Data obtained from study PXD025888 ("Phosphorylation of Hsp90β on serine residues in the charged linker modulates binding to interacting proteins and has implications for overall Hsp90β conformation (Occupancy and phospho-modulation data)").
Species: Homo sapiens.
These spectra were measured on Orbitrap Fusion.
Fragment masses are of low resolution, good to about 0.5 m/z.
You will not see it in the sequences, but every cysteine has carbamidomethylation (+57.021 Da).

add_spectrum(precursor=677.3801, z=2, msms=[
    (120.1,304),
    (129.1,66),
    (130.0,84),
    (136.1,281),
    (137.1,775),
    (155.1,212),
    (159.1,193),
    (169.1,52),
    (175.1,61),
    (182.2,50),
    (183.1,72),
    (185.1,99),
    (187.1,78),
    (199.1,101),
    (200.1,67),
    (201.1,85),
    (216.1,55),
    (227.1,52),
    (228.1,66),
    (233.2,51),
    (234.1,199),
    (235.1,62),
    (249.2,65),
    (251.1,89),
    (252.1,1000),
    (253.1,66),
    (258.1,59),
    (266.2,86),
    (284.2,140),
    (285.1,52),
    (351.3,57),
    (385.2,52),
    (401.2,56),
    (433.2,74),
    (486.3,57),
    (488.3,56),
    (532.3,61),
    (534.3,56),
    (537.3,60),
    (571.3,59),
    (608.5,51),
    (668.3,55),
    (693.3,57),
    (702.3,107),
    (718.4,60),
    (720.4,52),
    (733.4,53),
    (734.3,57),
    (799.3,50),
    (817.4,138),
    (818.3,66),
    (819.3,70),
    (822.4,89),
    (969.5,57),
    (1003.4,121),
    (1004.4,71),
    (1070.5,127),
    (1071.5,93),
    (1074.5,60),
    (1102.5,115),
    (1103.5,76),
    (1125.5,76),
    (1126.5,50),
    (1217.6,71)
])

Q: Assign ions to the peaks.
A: {"y1 +K[Label:13C(6)15N(2)]": 155.1, "y2 +P": 252.1, "y3 +V": 351.3, "y4 +W": 537.3, "y7 +GLD": 822.4, "y8 +F": 969.5, "y9 +T": 1070.5, "y10 +F": 1217.6, "b2 +K[Label:13C(6)15N(2)]F": 284.2, "b3 +T": 385.2, "b4 +F": 532.3, "b6 +GL": 702.3, "b7 +D": 817.4, "b8 +W": 1003.4, "b9 +V": 1102.5, "y1-18": 137.1, "y2-18": 234.1, "b2-18": 266.2, "b5-18": 571.3, "b7-18": 799.3, "a9": 1074.5, "parent-18^2+": 668.3, "immonium F": 120.1, "immonium W": 159.1, "b7 isotope": 818.3, "b8 isotope": 1004.4, "y9 isotope": 1071.5, "b9 isotope": 1103.5}

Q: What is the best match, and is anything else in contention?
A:
- K[Label:13C(6)15N(2)]FTFGLDWVPK[Label:13C(6)15N(2)], probability 99%

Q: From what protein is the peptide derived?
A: Ubiquitin carboxyl-terminal hydrolase 5 (USP5, P45974), residues 575 to 585 (shared; other genes: 1).

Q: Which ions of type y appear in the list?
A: y1, y2, y3, y4, y7, y8, y9 and y10.

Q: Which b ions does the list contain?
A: b2, b3, b4, b6, b7, b8 and b9.